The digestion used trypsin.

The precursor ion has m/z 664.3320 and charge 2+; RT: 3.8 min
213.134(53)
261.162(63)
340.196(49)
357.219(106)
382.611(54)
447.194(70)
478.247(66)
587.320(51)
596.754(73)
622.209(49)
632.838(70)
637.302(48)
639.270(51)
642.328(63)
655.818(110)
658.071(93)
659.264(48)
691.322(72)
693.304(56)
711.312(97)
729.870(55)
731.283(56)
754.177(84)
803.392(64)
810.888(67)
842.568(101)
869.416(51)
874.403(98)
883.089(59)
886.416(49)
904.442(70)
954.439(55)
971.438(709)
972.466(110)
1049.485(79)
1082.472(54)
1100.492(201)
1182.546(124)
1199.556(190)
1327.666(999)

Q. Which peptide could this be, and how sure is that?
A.
1. KVEPYGETYNK, near certain

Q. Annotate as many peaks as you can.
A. 357.219 b3; 655.818 parent-NH3^2+; 803.392 b7; 874.403 y7; 886.416 b8-H2O; 904.442 b8; 971.438 y8; 1049.485 b9-H2O; 1082.472 y9-H2O; 1100.492 y9; 1182.546 y10-NH3; 1199.556 y10